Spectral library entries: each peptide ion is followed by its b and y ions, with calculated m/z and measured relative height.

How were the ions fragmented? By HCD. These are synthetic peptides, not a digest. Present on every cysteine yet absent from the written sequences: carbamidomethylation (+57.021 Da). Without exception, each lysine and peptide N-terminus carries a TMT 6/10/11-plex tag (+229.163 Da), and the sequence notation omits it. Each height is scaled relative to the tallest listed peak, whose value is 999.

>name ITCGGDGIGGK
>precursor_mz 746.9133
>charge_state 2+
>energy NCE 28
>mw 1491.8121
ProductMz | rel. int. | Ion
---: | ---: | ---:
343.254 | 500 | b1+
490.319 | 250 | y3+
660.424 | 999 | y5+
833.402 | 999 | b6+
1150.572 | 500 | y10+
END

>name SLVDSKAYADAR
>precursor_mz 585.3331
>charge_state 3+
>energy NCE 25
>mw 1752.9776
ProductMz | rel. int. | Ion
---: | ---: | ---:
175.119 | 20 | y1+
246.156 | 589 | y2+
544.839 | 10 | b6++
555.809 | 150 | y8++
580.358 | 20 | b7++
644.382 | 80 | b4+
661.890 | 10 | b8++
697.408 | 10 | b9++
754.922 | 999 | b10++
790.440 | 20 | b11++
END

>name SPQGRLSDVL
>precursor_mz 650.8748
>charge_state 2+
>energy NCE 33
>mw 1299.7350
ProductMz | rel. int. | Ion
---: | ---: | ---:
231.170 | 20 | y2+
317.202 | 240 | b1+
378.222 | 60 | b5++
434.764 | 20 | b6++
478.280 | 20 | b7++
492.777 | 20 | y9++
535.793 | 999 | b8++
542.314 | 50 | b3+
585.327 | 150 | b9++
599.335 | 10 | b4+
984.547 | 150 | y9+
END

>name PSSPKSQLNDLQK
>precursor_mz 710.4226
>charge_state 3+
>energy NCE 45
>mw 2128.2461
ProductMz | rel. int. | Ion
---: | ---: | ---:
327.223 | 30 | b1+
376.276 | 999 | y1+
414.255 | 460 | b2+
478.302 | 120 | b5++
501.287 | 579 | b3+
504.334 | 509 | y2+
521.818 | 130 | b6++
585.848 | 280 | b7++
617.418 | 759 | y3+
699.411 | 120 | b9++
732.445 | 200 | y4+
756.925 | 609 | b10++
813.467 | 80 | b11++
814.990 | 110 | y10++
846.488 | 320 | y5+
955.598 | 70 | b5+
959.572 | 180 | y6+
1087.631 | 90 | y7+
1174.663 | 170 | y8+
1512.842 | 40 | b10+
END